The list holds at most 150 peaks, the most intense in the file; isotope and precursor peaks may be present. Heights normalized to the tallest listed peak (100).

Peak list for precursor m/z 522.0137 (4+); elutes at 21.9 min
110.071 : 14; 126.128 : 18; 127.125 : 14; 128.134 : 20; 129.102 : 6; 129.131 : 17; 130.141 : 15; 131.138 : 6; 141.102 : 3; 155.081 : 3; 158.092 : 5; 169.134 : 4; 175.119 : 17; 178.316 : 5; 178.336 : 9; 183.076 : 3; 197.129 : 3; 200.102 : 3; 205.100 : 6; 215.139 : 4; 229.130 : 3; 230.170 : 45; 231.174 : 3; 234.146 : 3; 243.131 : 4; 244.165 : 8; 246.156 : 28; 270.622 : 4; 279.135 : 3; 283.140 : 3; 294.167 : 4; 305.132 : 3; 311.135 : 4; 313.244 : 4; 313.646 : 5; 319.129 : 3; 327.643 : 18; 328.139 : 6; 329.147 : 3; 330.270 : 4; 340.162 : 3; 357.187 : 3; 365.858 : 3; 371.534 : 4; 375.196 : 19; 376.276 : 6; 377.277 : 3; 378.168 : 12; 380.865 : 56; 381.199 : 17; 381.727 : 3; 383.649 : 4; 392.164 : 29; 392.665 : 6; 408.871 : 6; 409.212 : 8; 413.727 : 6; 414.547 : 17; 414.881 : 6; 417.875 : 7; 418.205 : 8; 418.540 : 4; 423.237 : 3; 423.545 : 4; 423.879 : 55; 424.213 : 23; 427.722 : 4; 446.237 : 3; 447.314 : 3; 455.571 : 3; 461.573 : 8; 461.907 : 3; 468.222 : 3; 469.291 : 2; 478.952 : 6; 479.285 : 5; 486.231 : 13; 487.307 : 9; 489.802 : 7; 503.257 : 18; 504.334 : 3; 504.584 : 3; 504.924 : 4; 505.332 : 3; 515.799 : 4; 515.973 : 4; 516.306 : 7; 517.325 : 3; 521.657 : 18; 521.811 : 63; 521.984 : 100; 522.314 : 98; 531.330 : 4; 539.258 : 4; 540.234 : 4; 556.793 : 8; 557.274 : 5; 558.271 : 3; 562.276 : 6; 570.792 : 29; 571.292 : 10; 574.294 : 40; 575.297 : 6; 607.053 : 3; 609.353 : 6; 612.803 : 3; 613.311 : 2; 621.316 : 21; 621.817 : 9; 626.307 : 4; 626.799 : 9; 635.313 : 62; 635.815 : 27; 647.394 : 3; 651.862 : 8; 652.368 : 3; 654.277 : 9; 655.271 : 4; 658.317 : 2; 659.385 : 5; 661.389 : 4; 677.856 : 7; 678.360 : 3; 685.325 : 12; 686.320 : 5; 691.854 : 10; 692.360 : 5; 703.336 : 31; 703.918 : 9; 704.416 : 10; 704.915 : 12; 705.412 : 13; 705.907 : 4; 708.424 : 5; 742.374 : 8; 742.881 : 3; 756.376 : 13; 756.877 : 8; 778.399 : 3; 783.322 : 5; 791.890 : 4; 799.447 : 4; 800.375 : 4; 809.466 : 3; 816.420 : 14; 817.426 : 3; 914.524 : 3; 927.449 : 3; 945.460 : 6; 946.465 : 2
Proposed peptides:
* HRDMNEK[TMT6plex]ELEAQEAR 0.99
Mods: a TMT 6/10/11-plex tag on K7 | Theoretical neutral mass: 2084.0272 Da | Cleavages seen: 13 of 14 | Taxon: Homo sapiens | Measured neutral mass: 2084.026 Da
Peak identities: {"110.071": "imm(H)", "126.128": "reporter ion", "127.125": "reporter ion", "128.134": "reporter ion", "129.131": "reporter ion", "130.141": "reporter ion", "131.138": "reporter ion", "158.092": "y1-NH3", "175.119": "y1", "200.102": "internal AQ", "205.100": "b3 2+", "229.130": "y2-NH3", "230.170": "tag ion", "231.174": "tag ion isotope", "246.156": "y2", "270.622": "b4 2+", "279.135": "y5-NH3 2+", "294.167": "b2", "311.135": "internal EAQ-H2O", "319.129": "b5-NH3 2+", "327.643": "b5 2+", "329.147": "internal EAQ", "357.187": "y3-H2O", "375.196": "y3", "380.865": "b7 3+", "381.199": "b7 3+ isotope", "383.649": "b6-NH3 2+", "392.164": "b6 2+", "392.665": "b6 2+ isotope", "423.879": "b8 3+", "424.213": "b8 3+ isotope", "461.573": "b9 3+", "461.907": "b9 3+ isotope", "486.231": "y4-NH3", "487.307": "internal EK[TMT6plex]", "503.257": "y4", "504.584": "b10 3+", "504.924": "b10 3+ isotope", "540.234": "b4", "562.276": "b7-NH3 2+", "570.792": "b7 2+", "571.292": "b7 2+ isotope", "574.294": "y5", "575.297": "y5 isotope", "626.307": "b8-H2O 2+", "626.799": "b8-NH3 2+", "635.313": "b8 2+", "635.815": "b8 2+ isotope", "651.862": "y9 2+", "652.368": "y9 2+ isotope", "654.277": "b5", "685.325": "y6-H2O", "691.854": "b9 2+", "692.360": "b9 2+ isotope", "703.336": "y6", "756.376": "b10 2+", "756.877": "b10 2+ isotope", "783.322": "b6", "791.890": "b11 2+", "816.420": "y7", "817.426": "y7 isotope", "927.449": "y8-H2O", "945.460": "y8", "946.465": "y8 isotope"}

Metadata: Taxon: Homo sapiens. The sample: material: cultured cells. Enzyme used for proteolysis: trypsin. Fragment spectra were generated by HCD and measured on Orbitrap Fusion Lumos.